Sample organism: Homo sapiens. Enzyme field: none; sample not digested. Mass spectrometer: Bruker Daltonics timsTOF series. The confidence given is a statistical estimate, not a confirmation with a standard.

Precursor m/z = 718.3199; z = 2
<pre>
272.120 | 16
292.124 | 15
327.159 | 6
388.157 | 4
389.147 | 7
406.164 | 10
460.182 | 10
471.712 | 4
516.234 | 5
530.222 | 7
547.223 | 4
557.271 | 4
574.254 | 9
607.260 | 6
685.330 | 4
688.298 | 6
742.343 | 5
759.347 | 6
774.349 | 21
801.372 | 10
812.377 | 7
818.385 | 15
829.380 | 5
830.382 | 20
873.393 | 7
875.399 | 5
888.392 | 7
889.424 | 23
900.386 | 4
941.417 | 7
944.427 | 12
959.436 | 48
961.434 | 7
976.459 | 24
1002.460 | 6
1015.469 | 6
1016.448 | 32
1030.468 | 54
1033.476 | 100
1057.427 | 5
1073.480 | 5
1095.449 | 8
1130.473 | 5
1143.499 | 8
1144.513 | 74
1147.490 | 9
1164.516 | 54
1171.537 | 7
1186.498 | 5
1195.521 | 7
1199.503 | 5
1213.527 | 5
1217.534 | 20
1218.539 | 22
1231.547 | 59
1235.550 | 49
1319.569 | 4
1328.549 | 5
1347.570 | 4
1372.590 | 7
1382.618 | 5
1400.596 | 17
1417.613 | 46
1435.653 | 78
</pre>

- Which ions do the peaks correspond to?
  - b3, 272.12
- y2, 292.12
- y3-H2O, 388.16
- y3-NH3, 389.15
- y3, 406.16
- b5, 460.18
- b11-NH3++, 471.71
- y5-H2O, 530.22
- b6, 547.22
- y12-NH3++, 574.25
- b14-H2O++, 607.26
- b8, 774.35
- y8-NH3, 801.37
- y8, 818.39
- b10, 888.39
- y9, 889.42
- b11-H2O, 941.42
- b11, 959.44
- y10, 976.46
- a12, 1002.46
- y11-H2O, 1015.47
- y11-NH3, 1016.45
- b12, 1030.47
- y11, 1033.48
- b13, 1144.51
- y12-NH3, 1147.49
- y12, 1164.52
- b14-H2O, 1213.53
- y13-H2O, 1217.53
- y13-NH3, 1218.54
- b14, 1231.55
- y13, 1235.55
- y14-NH3, 1347.57

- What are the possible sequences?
  1) AEAMGSARGGAANSW (prob. 0.99)

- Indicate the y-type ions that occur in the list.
  y2, y3, y8, y9, y10, y11, y12 and y13.

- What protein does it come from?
  Apolipoprotein B receptor (APOBR, Q0VD83), residues 969 to 983.